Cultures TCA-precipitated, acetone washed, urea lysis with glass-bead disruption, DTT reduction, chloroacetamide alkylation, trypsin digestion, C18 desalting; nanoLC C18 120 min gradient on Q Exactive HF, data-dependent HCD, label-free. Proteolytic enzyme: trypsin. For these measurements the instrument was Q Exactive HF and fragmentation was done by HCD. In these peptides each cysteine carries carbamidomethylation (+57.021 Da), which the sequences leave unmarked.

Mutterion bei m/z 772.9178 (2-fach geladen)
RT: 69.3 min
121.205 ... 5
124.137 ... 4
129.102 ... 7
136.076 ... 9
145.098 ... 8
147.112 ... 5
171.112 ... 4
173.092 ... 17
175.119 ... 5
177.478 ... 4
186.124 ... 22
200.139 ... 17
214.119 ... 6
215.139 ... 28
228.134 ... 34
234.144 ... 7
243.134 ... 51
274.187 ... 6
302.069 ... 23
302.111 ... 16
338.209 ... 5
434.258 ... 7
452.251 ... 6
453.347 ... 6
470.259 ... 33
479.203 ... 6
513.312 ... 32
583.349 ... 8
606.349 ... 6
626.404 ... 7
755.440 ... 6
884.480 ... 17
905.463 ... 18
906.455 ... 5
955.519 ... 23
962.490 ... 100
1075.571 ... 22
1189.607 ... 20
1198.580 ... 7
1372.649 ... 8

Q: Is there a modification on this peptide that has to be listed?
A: No modification to report.

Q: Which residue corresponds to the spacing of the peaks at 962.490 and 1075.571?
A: The gap comes to 113.081. The residue that fits is leucine or isoleucine (L/I), residue mass 113.084.

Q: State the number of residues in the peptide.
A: Residues: 16.

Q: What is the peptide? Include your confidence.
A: EIINIGGGNAATSISK
P(correct): 0.99

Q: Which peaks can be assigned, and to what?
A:
962.490 y11
243.134 b2
228.134 internal IN
470.259 b4
215.139 a2
1075.571 y12
1189.607 y13
905.463 y10
173.092 internal AT
200.139 internal IN-CO
583.349 b5
145.098 internal AT-CO
434.258 y4
129.102 y1-H2O
234.144 y2
606.349 y6
452.251 b4-H2O
338.209 b3-H2O
147.112 y1
171.112 internal IG

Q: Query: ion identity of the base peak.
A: What appears at m/z 962.490 is y11, namely the last 11 residues (GGGNAATSISK), charge 1+.

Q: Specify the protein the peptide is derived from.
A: Chemotaxis protein CheC (cheC, A0A0A7RFQ8, Liquorilactobacillus hordei), residues 13 to 28; the same sequence is also encoded elsewhere (other genes: 1).

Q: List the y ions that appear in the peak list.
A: y1, y2, y4, y6, y10, y11, y12 and y13.